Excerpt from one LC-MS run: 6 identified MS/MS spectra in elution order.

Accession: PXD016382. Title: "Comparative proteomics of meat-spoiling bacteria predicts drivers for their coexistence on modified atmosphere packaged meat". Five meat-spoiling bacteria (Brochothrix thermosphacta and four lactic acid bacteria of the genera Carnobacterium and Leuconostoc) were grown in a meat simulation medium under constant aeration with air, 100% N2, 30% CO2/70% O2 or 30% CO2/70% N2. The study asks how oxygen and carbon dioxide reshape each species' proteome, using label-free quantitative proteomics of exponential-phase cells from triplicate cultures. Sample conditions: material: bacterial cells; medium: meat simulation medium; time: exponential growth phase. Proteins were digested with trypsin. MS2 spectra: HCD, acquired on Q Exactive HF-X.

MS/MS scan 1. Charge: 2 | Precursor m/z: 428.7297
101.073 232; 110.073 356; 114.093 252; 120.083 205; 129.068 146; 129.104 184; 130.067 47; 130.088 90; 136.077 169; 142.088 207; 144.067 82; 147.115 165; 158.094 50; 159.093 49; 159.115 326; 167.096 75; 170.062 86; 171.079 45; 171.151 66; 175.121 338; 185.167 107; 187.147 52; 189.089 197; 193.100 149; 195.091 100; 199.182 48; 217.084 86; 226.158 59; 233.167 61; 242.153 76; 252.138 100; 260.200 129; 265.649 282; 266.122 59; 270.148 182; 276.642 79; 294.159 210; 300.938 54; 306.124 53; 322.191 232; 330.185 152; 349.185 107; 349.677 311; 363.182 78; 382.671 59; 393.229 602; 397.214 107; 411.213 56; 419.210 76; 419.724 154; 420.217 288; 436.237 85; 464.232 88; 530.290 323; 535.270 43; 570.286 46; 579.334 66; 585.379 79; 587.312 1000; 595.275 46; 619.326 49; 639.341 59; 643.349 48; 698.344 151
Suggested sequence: [Formyl]-LQGHAFR (0.85)
Cleavages seen: 6 of 6
Residues the ladder does not order: none
Fragment assignments: immonium Q (101.073), immonium H (110.073), a1 (114.093), immonium F (120.083), b1 (142.088), y1-17 (158.094), internal GH-28 (167.096), y1 (175.121), internal GH (195.091), a2 (242.153), b2-18 (252.138), y4(2+) (265.649), b2 (270.148), y5(2+) (294.159), y2 (322.191), y6-17(2+) (349.677), y3 (393.229), precursor-18(2+) (419.724), precursor-17(2+) (420.217), a4 (436.237), b4 (464.232), y4 (530.290), b5 (535.270), y5-17 (570.286), y5 (587.312), y6-17 (698.344)

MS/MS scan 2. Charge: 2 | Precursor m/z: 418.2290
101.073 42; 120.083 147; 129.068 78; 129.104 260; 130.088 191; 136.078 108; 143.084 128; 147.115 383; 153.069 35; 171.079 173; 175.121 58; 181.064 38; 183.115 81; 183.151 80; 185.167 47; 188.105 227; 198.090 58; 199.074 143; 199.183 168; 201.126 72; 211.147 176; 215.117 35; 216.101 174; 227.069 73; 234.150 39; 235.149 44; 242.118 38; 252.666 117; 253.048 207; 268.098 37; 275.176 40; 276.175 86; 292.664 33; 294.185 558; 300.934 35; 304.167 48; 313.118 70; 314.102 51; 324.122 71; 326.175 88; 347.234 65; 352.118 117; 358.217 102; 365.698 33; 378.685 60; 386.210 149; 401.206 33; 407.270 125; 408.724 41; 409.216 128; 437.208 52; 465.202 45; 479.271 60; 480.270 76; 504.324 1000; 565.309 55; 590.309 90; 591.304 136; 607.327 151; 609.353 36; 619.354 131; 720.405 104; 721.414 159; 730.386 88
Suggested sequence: NTDPLFK with an M+1 precursor (0.99)
Cleavages seen: 6 of 6
Residues the ladder does not order: none
Fragment assignments: immonium F (120.083), y1-18 (129.104), y1-17 (130.088), y1 (147.115), internal PL-28 (183.151), a2 (188.105), b2-18 (198.090), b2-17 (199.074), internal PL (211.147), b2 (216.101), y4(2+) (252.666), y2-18 (276.175), y2 (294.185), b3-18 (313.118), b3-17 (314.102), internal DPL (326.175), internal PLF (358.217), y3 (407.270), precursor-18(2+) (408.724), precursor-17(2+) (409.216), y4 (504.324), y5 (619.354), y6 (720.405), y6 13C (721.414)

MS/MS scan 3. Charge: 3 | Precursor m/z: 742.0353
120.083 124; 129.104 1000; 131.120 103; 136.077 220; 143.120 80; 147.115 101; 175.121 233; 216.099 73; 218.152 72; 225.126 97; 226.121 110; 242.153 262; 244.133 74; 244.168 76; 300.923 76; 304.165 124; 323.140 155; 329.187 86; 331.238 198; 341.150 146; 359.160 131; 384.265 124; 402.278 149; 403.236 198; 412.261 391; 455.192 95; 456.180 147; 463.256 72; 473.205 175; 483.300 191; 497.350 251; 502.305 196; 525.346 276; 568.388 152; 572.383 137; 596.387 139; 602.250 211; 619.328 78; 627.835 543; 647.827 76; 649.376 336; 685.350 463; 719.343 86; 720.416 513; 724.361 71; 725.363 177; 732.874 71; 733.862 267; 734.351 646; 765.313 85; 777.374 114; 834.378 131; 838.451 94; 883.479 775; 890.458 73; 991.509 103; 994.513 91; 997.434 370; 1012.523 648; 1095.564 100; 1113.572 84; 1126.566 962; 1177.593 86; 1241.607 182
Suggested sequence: KYFATNISSTIYDNQDSQK with an M+1 precursor (0.90)
Cleavages seen: 6 of 18
Protein match: Conjugal transfer protein (KIJ12_01795, A0A9Q3SXJ9)
Residues the ladder does not order: K1-I7, Y12-D13, N14-Q18
Fragment assignments: immonium F (120.083), y1-18 (129.104), immonium Y (136.077), y1 (147.115), y6 (719.343), b7 (838.451), b9-18 (994.513), y8 (997.434), b9 (1012.523), b10-18 (1095.564), b10 (1113.572)

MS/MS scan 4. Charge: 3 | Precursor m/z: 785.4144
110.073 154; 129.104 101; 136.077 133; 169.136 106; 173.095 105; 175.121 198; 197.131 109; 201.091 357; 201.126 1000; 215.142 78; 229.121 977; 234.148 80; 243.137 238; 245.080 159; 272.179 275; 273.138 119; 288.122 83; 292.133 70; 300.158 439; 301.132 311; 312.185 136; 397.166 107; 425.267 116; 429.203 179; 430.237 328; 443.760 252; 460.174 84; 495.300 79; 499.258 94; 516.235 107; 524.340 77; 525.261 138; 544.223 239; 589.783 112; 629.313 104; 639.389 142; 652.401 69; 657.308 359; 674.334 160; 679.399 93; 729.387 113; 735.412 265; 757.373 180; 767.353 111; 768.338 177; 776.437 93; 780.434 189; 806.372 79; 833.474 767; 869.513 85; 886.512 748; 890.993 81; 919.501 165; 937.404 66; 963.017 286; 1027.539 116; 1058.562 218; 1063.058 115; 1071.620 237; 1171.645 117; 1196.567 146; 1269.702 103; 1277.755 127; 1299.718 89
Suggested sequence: DLAESGDPVGLQIGDPHQVIHR with an M+1 precursor (0.99)
Cleavages seen: 16 of 21
Protein match: GTP cyclohydrolase 1 type 2 homolog (C122C_1196, A0A9Q3SVF8)
Residues the ladder does not order: D1-L2, P8-V9, G10-L11, G14-D15, P16-H17
Fragment assignments: immonium H (110.073), internal PV-28 (169.136), internal AE-28 (173.095), y1 (175.121), internal PV (197.131), internal AE (201.091), a2 (201.126), b2 (229.121), internal AES (288.122), b3 (300.158), y2 (312.185), y3 (425.267), b4 (429.203), y7(2+) (443.760), internal PVGLQ (495.300), b5 (516.235), y4 (524.340), y5 (652.401), y13(2+) (735.412), y14-17(2+) (776.437), y15(2+) (833.474), y7 (886.512), y16(2+) (890.993), y17(2+) (919.501), y18(2+) (963.017), y19(2+) (1027.539), y9 (1058.562), y20(2+) (1063.058), y10 (1171.645), y11 (1299.718)

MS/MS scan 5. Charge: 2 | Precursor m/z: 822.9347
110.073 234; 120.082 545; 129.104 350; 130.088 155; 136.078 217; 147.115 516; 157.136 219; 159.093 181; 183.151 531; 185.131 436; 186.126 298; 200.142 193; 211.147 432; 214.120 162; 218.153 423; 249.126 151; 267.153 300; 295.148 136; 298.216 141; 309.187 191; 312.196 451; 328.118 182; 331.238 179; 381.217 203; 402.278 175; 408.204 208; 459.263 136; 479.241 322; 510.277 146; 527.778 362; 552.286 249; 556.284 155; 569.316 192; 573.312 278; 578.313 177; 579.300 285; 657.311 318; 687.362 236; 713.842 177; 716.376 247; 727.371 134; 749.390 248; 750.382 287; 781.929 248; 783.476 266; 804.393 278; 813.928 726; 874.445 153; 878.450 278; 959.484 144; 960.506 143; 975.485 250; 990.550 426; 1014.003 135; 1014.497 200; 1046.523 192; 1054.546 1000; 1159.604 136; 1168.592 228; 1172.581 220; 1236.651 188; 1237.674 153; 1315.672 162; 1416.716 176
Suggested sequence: GNVHAVEQSILDYAK with an M+1 precursor (0.99)
Cleavages seen: 7 of 14
Residues the ladder does not order: G1-V3, E7-D12
Fragment assignments: immonium H (110.073), y1-18 (129.104), y1-17 (130.088), immonium Y (136.078), y1 (147.115), y2-18 (200.142), y2 (218.153), y3 (381.217), b4 (408.204), b5 (479.241), b6 (578.313), y12(2+) (687.362), b14(2+) (749.390), precursor-17(2+) (813.928), y11 (1236.651)

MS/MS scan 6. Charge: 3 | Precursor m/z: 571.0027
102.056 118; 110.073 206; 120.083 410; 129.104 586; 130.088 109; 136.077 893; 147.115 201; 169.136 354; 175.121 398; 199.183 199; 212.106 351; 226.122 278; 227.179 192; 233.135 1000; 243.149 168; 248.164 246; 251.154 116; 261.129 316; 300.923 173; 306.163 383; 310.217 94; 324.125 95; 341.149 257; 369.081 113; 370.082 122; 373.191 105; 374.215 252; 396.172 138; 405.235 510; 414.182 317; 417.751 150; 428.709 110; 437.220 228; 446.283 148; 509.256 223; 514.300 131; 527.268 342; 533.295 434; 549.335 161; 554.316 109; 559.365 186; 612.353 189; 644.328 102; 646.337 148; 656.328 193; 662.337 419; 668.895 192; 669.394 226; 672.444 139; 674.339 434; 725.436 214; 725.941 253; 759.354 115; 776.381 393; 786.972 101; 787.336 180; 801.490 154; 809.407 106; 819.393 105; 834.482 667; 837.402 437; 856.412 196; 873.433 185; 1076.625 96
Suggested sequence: M[Oxidation]IILFNKPYNVLTK with an M+1 precursor (0.99)
Cleavages seen: 7 of 13
Residues the ladder does not order: M1-I2, N6-K7, P8-L12
Fragment assignments: immonium F (120.083), y1-18 (129.104), y1-17 (130.088), immonium Y (136.077), y1 (147.115), a2 (233.135), y2 (248.164), b2 (261.129), b3-64 (310.217), b3 (374.215), precursor-64(3+) (549.335), y10(2+) (612.353), y11(2+) (668.895), y11(2+) 13C (669.394), y12(2+) (725.436), y12(2+) 13C (725.941), y7 (834.482), y9 (1076.625)